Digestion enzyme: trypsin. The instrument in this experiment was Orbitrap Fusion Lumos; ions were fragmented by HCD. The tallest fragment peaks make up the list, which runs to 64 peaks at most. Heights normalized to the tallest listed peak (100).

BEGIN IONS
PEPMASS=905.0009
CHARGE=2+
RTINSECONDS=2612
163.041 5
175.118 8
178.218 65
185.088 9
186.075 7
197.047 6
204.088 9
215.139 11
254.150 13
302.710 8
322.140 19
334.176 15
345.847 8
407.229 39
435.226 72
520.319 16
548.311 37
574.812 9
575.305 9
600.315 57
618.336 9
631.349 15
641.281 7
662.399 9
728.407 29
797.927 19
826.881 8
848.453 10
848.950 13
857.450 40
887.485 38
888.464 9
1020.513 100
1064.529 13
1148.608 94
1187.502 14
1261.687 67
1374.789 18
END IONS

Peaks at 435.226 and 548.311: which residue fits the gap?
Between the peaks lies a gap of 113.085, matching leucine or isoleucine (L/I), for which the residue mass is 113.084.

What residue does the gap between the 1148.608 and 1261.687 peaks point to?
Gap 113.079: leucine or isoleucine (L/I), residue mass 113.084.

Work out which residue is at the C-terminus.
Arginine, R.

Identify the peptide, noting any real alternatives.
{"ITGYIIKYEKPGSSPR": 0.99}

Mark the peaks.
175.12 y1, 215.14 b2, 254.15 b3-H2O, 322.14 int(TGY), 334.18 int(GYI), 407.23 a4, 435.23 b4, 548.31 b5, 574.81 y10^2+, 600.32 y6, 631.35 y11^2+, 728.41 y7, 797.93 y14^2+, 848.45 y15^2+, 848.95 y15^2+ iso1, 857.45 y8, 1020.51 y9, 1148.61 y10, 1261.69 y11, 1374.79 y12

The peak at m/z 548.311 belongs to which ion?
The peak at m/z 548.311 is b5: the first 5 residues (ITGYI), charge 1+.

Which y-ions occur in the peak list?
y1, y6, y7, y8, y9, y10, y11, y12, y14 and y15.

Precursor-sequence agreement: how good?
Theoretical m/z 904.9989; mass error +2.2 ppm.